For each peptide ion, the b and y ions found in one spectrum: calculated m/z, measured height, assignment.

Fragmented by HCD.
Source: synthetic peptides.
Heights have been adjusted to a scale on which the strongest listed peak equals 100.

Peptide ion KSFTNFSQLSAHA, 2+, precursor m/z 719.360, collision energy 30
<peaks>
216.134;14% [b2]
227.114;100% [y2]
298.151;22% [y3]
363.203;6% [b3]
385.183;27% [y4]
464.250;4% [b4]
498.267;16% [y5]
527.272;3% [b9 2+]
578.293;7% [b5]
626.326;6% [y6]
674.836;17% [b12 2+]
713.358;27% [y7]
725.362;8% [b6]
812.394;4% [b7]
860.426;15% [y8]
940.452;7% [b8]
974.469;17% [y9]
1053.536;7% [b9]
1075.517;16% [y10]
1140.568;4% [b10]
1211.605;21% [b11]
1222.585;12% [y11]
1309.617;15% [y12]
</peaks>

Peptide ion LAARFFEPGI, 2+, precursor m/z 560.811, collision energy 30
<peaks>
132.102;6% [y1]
185.128;6% [b2]
189.123;6% [y2]
286.176;76% [y3]
412.267;2% [b4]
415.219;2% [y4]
418.227;3% [b7 2+]
466.753;2% [b8 2+]
495.264;3% [b9 2+]
559.335;2% [b5]
706.404;10% [b6]
835.446;100% [b7]
936.494;8% [y8]
989.520;15% [b9]
1007.531;4% [y9]
</peaks>

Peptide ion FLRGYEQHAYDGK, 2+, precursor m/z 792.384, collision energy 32
<peaks>
147.113;11% [y1]
204.134;79% [y2]
319.161;53% [y3]
482.225;68% [y4]
516.257;84% [b8 2+]
551.775;84% [b9 2+]
553.262;53% [y5]
633.307;16% [b10 2+]
637.346;5% [b5]
690.321;26% [y6]
690.820;100% [b11 2+]
719.331;21% [b12 2+]
766.388;42% [b6]
894.447;79% [b7]
1031.506;47% [b8]
1102.543;42% [b9]
1265.606;5% [b10]
</peaks>

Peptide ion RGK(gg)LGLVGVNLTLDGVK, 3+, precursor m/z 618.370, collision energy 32
<peaks>
147.113;13% [y1]
246.181;2% [y2]
303.203;31% [y3]
313.690;4% [b5 2+]
370.232;15% [b6 2+]
418.230;22% [y4]
419.767;8% [b7 2+]
448.277;13% [b8 2+]
456.268;4% [b3]
497.811;6% [b9 2+]
531.314;25% [y5]
554.833;7% [b10 2+]
569.352;11% [b4]
611.375;3% [b11 2+]
626.373;22% [b5]
632.361;81% [y6]
739.457;75% [b6]
745.445;43% [y7]
838.526;38% [b7]
859.488;100% [y8]
895.547;58% [b8]
958.557;21% [y9]
994.616;14% [b9]
1015.578;93% [y10]
1108.659;6% [b10]
1114.647;16% [y11]
1227.731;3% [y12]
</peaks>

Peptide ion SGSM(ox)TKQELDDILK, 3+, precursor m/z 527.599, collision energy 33
<peaks>
145.061;97% [b2]
147.113;100% [y1]
232.093;25% [b3]
260.197;81% [y2]
302.171;1% [y5 2+]
304.639;3% [b6 2+]
358.713;8% [y6 2+]
368.668;7% [b7 2+]
373.281;41% [y3]
379.128;9% [b4]
423.234;2% [y7 2+]
433.190;13% [b8 2+]
480.176;9% [b5]
488.308;42% [y4]
489.732;5% [b9 2+]
547.245;5% [b10 2+]
551.311;20% [y9 2+]
601.835;37% [y10 2+]
603.335;98% [y5]
604.759;11% [b11 2+]
608.271;10% [b6]
675.353;34% [y11 2+]
716.419;60% [y6]
718.869;56% [y12 2+]
736.329;11% [b7]
747.379;46% [y13 2+]
845.461;35% [y7]
865.372;15% [b8]
973.520;21% [y8]
978.456;2% [b9]
1101.615;6% [y9]
1202.663;5% [y10]
1208.510;6% [b11]
</peaks>

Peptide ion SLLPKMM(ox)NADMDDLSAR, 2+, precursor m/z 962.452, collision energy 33
<peaks>
175.119;14% [y1]
201.123;60% [b2]
314.207;5% [b3]
333.188;8% [y3]
446.272;34% [y4]
561.299;32% [y5]
670.396;5% [b6]
676.326;11% [y6]
757.326;13% [y13 2+]
805.852;100% [y14 2+]
807.367;19% [y7]
862.394;15% [y15 2+]
922.393;5% [y8]
993.431;8% [y9]
1107.474;13% [y10]
1254.509;21% [y11]
1385.549;15% [y12]
1513.644;3% [y13]
1610.697;8% [y14]
</peaks>

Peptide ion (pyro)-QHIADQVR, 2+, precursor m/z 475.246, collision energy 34
<peaks>
175.119;13% [y1]
249.098;100% [b2]
274.187;3% [y2]
362.182;16% [b3]
402.246;18% [y3]
419.730;2% [y7 2+]
433.219;4% [b4]
517.273;17% [y4]
548.246;3% [b5]
588.310;59% [y5]
676.305;2% [b6]
701.394;32% [y6]
</peaks>

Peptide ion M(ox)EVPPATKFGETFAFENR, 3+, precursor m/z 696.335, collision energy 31
<peaks>
277.085;26% [b2]
289.162;5% [y2]
376.154;36% [b3]
418.204;1% [y3]
565.273;4% [y4]
636.310;5% [y5]
783.378;3% [y6]
807.899;16% [y14 2+]
856.426;100% [y15 2+]
884.426;4% [y7]
905.960;3% [y16 2+]
1070.490;9% [y9]
1217.559;8% [y10]
1446.701;1% [y12]
</peaks>

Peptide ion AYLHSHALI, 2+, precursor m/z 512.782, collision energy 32
<peaks>
132.102;15% [y1]
235.108;42% [b2]
245.186;29% [y2]
316.223;1% [y3]
339.190;9% [y6 2+]
348.192;3% [b3]
355.174;87% [b6 2+]
390.693;100% [b7 2+]
395.732;10% [y7 2+]
447.235;20% [b8 2+]
453.282;11% [y4]
477.264;5% [y8 2+]
485.251;9% [b4]
540.314;14% [y5]
572.283;11% [b5]
677.373;26% [y6]
709.342;45% [b6]
780.379;72% [b7]
790.457;19% [y7]
893.463;10% [b8]
953.520;2% [y8]
</peaks>

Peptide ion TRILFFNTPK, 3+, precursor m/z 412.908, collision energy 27
<peaks>
147.113;4% [y1]
242.666;1% [b4 2+]
244.166;37% [y2]
258.156;15% [b2]
303.666;7% [y5 2+]
316.200;1% [b5 2+]
345.213;12% [y3]
371.240;45% [b3]
377.200;5% [y6 2+]
459.256;39% [y4]
484.324;100% [b4]
606.325;73% [y5]
631.393;59% [b5]
753.393;32% [y6]
778.461;4% [b6]
892.504;1% [b7]
</peaks>

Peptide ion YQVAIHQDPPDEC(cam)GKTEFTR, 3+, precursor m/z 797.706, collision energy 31
<peaks>
175.119;4% [y1]
292.129;36% [b2]
391.198;10% [b3]
419.725;2% [y7 2+]
423.235;4% [y3]
462.235;10% [b4]
499.740;5% [y8 2+]
552.278;3% [y4]
564.261;7% [y9 2+]
575.319;3% [b5]
653.325;13% [y5]
670.301;11% [y11 2+]
712.378;6% [b6]
718.827;100% [y12 2+]
776.341;5% [y13 2+]
777.338;2% [b13 2+]
781.420;3% [y6]
838.442;8% [y7]
908.900;17% [y15 2+]
920.420;2% [b16 2+]
955.463;28% [b8]
965.442;5% [y16 2+]
998.472;6% [y8]
1000.960;6% [y17 2+]
1050.494;9% [y18 2+]
1127.515;5% [y9]
1242.542;3% [y10]
1264.596;1% [b11]
1339.595;4% [y11]
1436.647;14% [y12]
</peaks>

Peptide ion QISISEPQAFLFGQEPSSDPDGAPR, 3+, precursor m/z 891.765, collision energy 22
<peaks>
272.172;11% [y2]
499.731;56% [y10 2+]
612.310;22% [y6]
658.341;11% [b6]
998.454;100% [y10]
1008.477;22% [y19 2+]
1101.557;11% [b10]
1127.496;22% [y11]
1214.642;22% [b11]
1312.576;11% [y13]
</peaks>